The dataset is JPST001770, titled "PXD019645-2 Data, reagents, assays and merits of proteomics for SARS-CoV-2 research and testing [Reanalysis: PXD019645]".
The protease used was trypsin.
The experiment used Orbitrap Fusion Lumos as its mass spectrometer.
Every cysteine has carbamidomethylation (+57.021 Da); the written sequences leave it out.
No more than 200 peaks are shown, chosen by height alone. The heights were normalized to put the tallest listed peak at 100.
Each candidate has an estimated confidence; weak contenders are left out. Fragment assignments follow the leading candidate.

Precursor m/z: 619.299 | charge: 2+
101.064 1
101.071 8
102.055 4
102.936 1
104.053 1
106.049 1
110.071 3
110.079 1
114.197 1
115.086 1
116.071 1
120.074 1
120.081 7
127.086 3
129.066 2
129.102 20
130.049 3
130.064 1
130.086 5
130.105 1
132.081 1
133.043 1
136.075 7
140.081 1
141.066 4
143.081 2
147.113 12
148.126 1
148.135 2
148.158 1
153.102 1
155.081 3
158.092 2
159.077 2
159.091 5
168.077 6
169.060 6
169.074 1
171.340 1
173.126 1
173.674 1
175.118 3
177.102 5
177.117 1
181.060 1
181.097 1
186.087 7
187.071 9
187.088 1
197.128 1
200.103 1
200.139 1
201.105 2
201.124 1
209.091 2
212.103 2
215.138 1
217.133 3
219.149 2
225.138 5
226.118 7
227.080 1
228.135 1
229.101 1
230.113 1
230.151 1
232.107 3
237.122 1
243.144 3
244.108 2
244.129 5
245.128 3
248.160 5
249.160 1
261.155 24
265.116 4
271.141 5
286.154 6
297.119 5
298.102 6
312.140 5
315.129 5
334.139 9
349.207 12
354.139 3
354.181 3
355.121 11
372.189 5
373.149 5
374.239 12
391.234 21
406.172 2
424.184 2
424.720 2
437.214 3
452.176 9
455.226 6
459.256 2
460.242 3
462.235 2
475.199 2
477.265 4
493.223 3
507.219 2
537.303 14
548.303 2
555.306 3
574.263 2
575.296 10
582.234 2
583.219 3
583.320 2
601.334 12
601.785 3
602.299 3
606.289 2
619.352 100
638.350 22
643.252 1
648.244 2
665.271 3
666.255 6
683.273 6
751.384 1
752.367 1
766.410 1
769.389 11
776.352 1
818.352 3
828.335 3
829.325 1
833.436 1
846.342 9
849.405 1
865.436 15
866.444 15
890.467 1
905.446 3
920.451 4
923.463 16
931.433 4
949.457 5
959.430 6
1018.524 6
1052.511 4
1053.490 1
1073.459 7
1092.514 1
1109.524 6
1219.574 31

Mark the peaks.
y1 +K at 147.113; y2 +N at 261.155; y3 +L at 374.239; y4 +Y at 537.303; y5 +T at 638.350; y6 +M at 769.389; y7 +P at 866.444; y8 +G at 923.463; y8²⁺ at 462.235; y9 +E at 1052.511; y10 +G at 1109.524; b2 +QG at 186.087; b3 +E at 315.129; y1-H2O at 129.102; y1-NH3 at 130.086; y2-H2O at 243.144; y2-NH3 at 244.129; y6-H2O at 751.384; y6-NH3 at 752.367; y7-H2O²⁺ at 424.720; y8-H2O at 905.446; b2-H2O at 168.077; b2-NH3 at 169.060; b3-H2O at 297.119; b3-NH3 at 298.102; b4-H2O at 354.139; b4-NH3 at 355.121; b5-NH3 at 452.176; b6-H2O at 582.234; b6-NH3 at 583.219; b7-H2O at 683.273; b8-H2O at 846.342; b9-H2O at 959.430; b10-H2O at 1073.459; a1 at 101.071; a2 at 158.092; int(GP-CO) at 127.086; int(GP) at 155.081; int(GE-CO) at 159.077; int(GE) at 187.071; int(LN-CO) at 200.139; int(PM-CO) at 201.105; int(LN) at 228.135; int(PM) at 229.101; int(TY-CO) at 237.122; int(TY) at 265.116; Imm-E at 102.055; Imm-M at 104.053; Imm-Y at 136.075; b2 iso1 at 187.088

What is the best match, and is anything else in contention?
1. QGEGPMTYLNK: 99%

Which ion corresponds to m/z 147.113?
The ion observed at m/z 147.113 is y1. It represents the last residue (K), charge 1+.

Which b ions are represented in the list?
b2 and b3.